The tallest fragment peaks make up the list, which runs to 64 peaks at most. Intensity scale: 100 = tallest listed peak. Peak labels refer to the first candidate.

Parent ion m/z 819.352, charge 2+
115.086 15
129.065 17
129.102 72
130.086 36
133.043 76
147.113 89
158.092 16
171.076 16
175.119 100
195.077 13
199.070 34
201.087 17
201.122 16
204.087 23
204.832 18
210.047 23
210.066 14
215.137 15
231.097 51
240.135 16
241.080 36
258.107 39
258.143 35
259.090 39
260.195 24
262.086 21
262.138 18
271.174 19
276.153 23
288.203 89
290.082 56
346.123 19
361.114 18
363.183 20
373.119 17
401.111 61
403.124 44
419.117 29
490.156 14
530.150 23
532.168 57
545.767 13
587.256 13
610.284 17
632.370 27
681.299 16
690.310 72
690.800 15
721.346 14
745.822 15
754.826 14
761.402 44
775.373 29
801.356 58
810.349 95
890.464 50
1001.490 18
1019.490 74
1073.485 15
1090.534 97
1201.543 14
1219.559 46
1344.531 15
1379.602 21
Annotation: 147.113: y1, 276.153: y2, 363.183: y3, 632.370: y5, 761.402: y6, 890.464: y7, 1019.490: y8, 1090.534: y9, 545.767: y9²⁺, 1219.559: y10, 610.284: y10²⁺, 1379.602: y11, 690.310: y11²⁺, 754.826: y12²⁺, 259.090: b2, 419.117: b3, 129.102: y1-H2O, 130.086: y1-NH3, 258.143: y2-H2O, 1001.490: y8-H2O, 1073.485: y9-NH3, 1201.543: y10-H2O, 681.299: y11-H2O²⁺, 745.822: y12-H2O²⁺, 241.080: b2-H2O, 401.111: b3-H2O, 530.150: b4-H2O, 1344.531: b11-H2O, 231.097: a2, 810.349: prec-H2O²⁺, 201.087: internal-EA, 201.122: internal-LS, 361.114: internal-C[Carbamidomethyl]EA, 490.156: internal-EC[Carbamidomethyl]EA, 133.043: Imm-C(cam)
ID: EEC[Carbamidomethyl]EAEEERLSEK
Chance of being right: 0.99
Bond coverage: 11 of 12 | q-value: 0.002 | Observed mass: 1636.689 Da | Cleavage: one end was not made by the enzyme

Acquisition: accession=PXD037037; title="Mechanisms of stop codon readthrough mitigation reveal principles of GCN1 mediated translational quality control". Organisms in this study: Caenorhabditis elegans and Homo sapiens. The peptides come from proteins digested with trypsin. Fragment spectra were generated by HCD and measured on Q Exactive HF.